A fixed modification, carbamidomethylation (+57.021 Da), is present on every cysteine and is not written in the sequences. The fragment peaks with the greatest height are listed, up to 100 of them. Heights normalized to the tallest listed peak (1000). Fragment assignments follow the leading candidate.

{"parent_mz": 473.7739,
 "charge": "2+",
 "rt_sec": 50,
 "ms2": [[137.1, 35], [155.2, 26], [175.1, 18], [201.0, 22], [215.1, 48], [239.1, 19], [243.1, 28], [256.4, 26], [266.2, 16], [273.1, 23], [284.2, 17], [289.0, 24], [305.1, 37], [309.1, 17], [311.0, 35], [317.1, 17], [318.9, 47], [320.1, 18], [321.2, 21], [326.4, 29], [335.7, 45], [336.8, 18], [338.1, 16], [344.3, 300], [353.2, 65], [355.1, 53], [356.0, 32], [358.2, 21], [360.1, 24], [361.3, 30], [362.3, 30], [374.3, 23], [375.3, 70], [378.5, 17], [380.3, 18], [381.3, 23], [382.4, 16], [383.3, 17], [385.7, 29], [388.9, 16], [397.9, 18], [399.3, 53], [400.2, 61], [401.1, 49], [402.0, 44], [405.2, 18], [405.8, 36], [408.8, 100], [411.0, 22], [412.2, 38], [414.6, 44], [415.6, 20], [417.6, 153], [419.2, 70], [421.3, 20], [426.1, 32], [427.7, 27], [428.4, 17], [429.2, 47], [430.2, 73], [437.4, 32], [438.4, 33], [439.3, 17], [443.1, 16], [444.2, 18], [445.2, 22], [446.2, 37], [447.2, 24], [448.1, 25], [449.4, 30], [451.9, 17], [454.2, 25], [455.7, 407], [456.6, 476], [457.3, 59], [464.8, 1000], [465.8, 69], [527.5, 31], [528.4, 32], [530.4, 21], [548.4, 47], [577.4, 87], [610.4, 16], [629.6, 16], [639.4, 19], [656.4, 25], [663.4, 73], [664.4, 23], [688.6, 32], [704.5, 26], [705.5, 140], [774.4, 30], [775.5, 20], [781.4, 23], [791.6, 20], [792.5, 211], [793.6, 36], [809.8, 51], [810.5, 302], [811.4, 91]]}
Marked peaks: 155.2 -> y1, 548.4 -> y4, 663.4 -> y5, 810.5 -> y6, 399.3 -> b3, 656.4 -> b5, 792.5 -> b6, 530.4 -> y4-H2O, 381.3 -> b3-H2O, 464.8 -> prec-H2O++, 664.4 -> y5 iso1, 793.6 -> b6 iso1, 811.4 -> y6 iso1
Putative IDs:
  K[+8.0142]FDEQK[+8.0142]K[+8.0142] (prob. 0.99)
Chemical formula: C23[13C]18H67N5[15N]6O13
Calculated monoisotopic mass: 945.5346 Da
Explained intensity: 32%
Observed mass: 945.533 Da

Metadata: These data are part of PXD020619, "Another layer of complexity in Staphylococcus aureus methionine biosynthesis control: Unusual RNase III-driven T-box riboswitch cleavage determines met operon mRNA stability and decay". The sample was sourced from Staphylococcus aureus subsp. aureus str. Newman. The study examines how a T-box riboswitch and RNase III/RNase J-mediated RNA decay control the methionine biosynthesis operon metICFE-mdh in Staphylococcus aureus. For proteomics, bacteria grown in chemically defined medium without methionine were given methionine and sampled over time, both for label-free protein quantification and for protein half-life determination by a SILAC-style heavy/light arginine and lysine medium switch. The proteins were cleaved with trypsin. Fragmentation by CID. The fragment scans are low resolution (about ±0.5 m/z).